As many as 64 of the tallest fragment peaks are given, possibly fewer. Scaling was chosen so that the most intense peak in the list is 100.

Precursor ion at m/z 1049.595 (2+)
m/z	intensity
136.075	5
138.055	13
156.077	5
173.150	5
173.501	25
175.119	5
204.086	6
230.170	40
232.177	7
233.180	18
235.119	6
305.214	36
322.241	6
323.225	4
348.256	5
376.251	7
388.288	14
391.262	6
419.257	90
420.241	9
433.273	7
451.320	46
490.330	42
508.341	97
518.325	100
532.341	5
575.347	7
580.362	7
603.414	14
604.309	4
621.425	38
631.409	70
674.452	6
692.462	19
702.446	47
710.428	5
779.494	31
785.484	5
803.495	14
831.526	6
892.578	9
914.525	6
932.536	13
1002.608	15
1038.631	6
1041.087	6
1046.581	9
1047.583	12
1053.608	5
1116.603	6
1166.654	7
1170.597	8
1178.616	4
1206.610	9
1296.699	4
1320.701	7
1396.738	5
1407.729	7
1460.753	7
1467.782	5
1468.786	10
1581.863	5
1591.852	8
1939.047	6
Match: [TMTpro]-NVIATENC[Carbamidomethyl]ISAIGK[TMTpro]
Posterior probability: 0.99
Lower-ranked matches: none close
PTMs: a TMTpro tag on the N-terminus, carbamidomethylation on C8 and a TMTpro tag on K14
Chemical formula: C78[13C]14H158N20[15N]4O28S
Source protein: Ran-binding protein 6 (Ranbp6, D4A634)
Species: Rattus norvegicus
Order not fixed by the main ion series: none
Annotated peaks: 305.214 -> intact tag, 391.262 -> a1, 419.257 -> b1, 451.320 -> y1, 490.330 -> a2, 508.341 -> y2, 518.325 -> b2, 603.414 -> a3, 621.425 -> y3, 631.409 -> b3, 674.452 -> y4-H2O, 692.462 -> y4, 702.446 -> b4, 779.494 -> y5, 785.484 -> b5-H2O, 803.495 -> b5, 892.578 -> y6, 914.525 -> b6-H2O, 932.536 -> b6, 1041.087 -> precursor-NH3^2, 1046.581 -> b7, 1047.583 -> b7 M+1, 1166.654 -> y8, 1178.616 -> a8, 1206.610 -> b8, 1396.738 -> y10, 1467.782 -> y11

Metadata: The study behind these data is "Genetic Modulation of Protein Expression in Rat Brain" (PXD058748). The sample was prepared from Rattus norvegicus. Recorded for this sample: material: whole brain. The proteins were cleaved with trypsin. The instrument was Orbitrap Fusion, and the fragmentation method was HCD.